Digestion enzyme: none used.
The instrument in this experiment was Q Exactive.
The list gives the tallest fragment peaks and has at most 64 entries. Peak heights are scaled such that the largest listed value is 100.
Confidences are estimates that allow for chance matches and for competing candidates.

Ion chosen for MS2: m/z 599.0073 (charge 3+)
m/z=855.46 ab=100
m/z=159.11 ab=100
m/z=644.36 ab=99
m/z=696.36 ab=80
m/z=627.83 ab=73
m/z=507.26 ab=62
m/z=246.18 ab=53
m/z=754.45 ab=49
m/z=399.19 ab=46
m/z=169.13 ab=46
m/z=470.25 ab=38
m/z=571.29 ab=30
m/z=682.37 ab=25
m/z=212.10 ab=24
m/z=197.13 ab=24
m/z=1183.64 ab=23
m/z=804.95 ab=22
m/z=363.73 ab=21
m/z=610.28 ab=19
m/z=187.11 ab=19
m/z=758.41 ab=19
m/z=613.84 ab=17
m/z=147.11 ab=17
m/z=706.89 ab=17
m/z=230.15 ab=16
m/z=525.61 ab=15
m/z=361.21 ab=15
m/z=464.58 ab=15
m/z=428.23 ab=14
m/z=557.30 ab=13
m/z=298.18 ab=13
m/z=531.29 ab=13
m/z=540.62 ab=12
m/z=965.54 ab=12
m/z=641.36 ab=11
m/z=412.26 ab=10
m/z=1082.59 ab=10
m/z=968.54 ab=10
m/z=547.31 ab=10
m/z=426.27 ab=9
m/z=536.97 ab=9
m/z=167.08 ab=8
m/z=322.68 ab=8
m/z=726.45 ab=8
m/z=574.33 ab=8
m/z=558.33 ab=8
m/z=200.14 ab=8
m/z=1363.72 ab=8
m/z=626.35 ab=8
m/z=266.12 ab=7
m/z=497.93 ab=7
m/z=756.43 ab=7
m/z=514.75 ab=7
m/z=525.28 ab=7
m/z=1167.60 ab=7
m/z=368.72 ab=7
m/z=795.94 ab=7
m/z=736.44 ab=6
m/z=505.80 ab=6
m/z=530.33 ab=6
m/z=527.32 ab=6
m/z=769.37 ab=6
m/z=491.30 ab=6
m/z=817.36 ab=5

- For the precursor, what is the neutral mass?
  With 1.00728 as the proton mass, (m/z − 1.00728) × 3 = 1794.000 Da.

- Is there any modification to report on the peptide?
  Modifications to report: none.

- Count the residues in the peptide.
  17 residues long.

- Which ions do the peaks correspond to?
  855.46: y8, 159.11: a2, 644.36: y6, 246.18: y2, 399.19: int PSVD, 169.13: int VP-CO, 212.10: int PN, 197.13: int VP, 1183.64: y11, 804.95: y15^2, 610.28: int PNPSVD, 187.11: b2, 758.41: y7, 147.11: y1, 706.89: y13^2, 230.15: int TK, 361.21: y3, 428.23: y8^2, 298.18: b6-NH3^2, 641.36: int PVTKTN, 1082.59: y10, 968.54: y9, 547.31: y5, 426.27: int PVTK, 536.97: y15^3, 322.68: y6^2, 626.35: y6-H2O, 756.43: y14^2, 795.94: y15-H2O^2, 527.32: int PVTKT

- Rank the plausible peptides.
  SVPVTKTNLPNPSVDVK
Confidence in the match: very likely
Other candidates: -